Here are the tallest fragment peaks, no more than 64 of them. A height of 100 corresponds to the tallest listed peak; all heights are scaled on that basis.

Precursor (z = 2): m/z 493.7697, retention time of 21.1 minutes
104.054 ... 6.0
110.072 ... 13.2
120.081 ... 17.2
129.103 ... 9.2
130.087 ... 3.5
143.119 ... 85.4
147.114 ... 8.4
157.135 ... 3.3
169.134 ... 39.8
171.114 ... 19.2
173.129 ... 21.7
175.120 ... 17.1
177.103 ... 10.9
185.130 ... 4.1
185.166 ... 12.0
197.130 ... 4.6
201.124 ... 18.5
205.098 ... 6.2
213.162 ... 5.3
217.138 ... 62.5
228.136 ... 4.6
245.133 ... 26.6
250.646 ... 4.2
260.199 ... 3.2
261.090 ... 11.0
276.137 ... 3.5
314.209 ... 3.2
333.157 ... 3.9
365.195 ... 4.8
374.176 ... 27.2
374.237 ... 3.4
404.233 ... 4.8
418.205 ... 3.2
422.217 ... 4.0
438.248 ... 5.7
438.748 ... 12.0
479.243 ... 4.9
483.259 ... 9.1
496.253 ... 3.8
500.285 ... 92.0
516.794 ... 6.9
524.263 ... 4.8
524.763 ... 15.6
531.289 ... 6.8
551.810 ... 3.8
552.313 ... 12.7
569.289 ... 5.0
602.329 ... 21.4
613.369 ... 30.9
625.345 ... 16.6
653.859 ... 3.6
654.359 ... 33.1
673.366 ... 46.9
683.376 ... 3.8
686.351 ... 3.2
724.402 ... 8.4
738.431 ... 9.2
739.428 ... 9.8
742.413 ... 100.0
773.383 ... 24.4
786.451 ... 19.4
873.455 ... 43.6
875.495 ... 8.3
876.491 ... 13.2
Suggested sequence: IMEIPVER
Probability: 90%
Mods: none
Chemical formula: C43H75N11O13S
Mass error: -1.8 ppm
Explained intensity: 46%
Cleavages seen: 5 of 7
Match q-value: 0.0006
From protein: RNA polymerase sigma factor SigA (sigA, A0A8S0Y4Z0)
Residues: 269-276
Taxon: Acididesulfobacillus acetoxydans
Observed mass: 985.525 Da
Peak identities:
imm(M)	104.054
PV-CO internal	169.134
y1	175.120
PV internal	197.130
a2	217.138
b2	245.133
y4^2+	250.646
ME internal	261.090
b3	374.176
y4-NH3	483.259
y4	500.285
y5	613.369
y6-H2O	724.402
y6	742.413
y7	873.455
Further peaks fit a co-eluting peptide: GLGFAGVHIGGHNIK, 3+, precursor 492.94. Ions: y1 147.114, b2 171.114, b3 228.136, y2 260.199, b7 602.329, y6 625.345, y7 738.431, y8 875.495

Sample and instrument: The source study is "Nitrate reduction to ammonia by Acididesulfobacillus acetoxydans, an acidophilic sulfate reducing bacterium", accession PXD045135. The sample was taken from Acididesulfobacillus acetoxydans. Sample details: strain: DSM 29876; material: cells; medium: anoxic basal medium with glycerol and yeast extract; time: mid-exponential phase; treatment: nitrate as electron acceptor (20 mM nitrate). Digestion was done with trypsin. Measured on Orbitrap Exploris 480 (HCD).